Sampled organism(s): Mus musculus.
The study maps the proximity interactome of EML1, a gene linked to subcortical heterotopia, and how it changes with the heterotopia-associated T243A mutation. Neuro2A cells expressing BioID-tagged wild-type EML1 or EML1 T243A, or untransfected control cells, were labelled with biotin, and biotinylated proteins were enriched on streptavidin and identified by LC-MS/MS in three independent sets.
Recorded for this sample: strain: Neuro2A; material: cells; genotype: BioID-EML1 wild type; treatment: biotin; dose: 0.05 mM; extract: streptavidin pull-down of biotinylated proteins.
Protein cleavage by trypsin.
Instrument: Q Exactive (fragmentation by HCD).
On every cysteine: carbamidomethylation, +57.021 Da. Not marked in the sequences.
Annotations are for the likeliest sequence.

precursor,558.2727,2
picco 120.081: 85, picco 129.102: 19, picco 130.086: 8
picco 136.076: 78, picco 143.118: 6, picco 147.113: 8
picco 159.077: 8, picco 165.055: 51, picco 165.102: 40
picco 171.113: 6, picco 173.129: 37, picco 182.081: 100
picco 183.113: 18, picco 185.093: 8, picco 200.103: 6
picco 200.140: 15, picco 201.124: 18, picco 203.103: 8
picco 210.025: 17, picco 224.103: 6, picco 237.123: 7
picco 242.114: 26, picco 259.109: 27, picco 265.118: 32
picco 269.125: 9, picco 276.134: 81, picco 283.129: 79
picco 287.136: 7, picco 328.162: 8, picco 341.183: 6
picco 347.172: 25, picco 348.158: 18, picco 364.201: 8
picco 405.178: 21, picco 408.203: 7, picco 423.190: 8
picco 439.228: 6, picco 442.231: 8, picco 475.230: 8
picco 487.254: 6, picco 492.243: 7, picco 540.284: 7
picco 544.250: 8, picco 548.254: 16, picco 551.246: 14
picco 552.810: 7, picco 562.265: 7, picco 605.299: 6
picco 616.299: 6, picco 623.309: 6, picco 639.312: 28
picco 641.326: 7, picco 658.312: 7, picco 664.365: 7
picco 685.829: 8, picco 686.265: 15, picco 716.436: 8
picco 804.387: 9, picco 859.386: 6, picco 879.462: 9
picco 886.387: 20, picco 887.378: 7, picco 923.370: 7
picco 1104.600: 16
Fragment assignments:
imm F: 120.08
imm Y: 136.08
int. LG-CO: 143.12
int. GT: 159.08
int. LG: 171.11
int. SL-CO: 173.13
y1: 182.08
int. SL-H2O: 183.11
int. TT-H2O: 185.09
int. QA: 200.10
int. SL: 201.12
int. TT: 203.10
b2-NH3: 259.11
y2-H2O: 265.12
int. AQS-H2O: 269.13
b2: 276.13
y2: 283.13
int. AQS: 287.14
int. QAQ: 328.16
b3: 347.17
y4-H2O: 423.19
b4: 475.23
b5-H2O: 544.25
b5: 562.27
y6-H2O: 623.31
Top hit: FQAQSLGTTY [99%]
Elemental formula: C50H74N12O17; Calculated mass: 1114.5295 Da; Matched intensity: 58%; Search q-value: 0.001; Residues whose order the peaks leave open: F1-Q2, L6-T8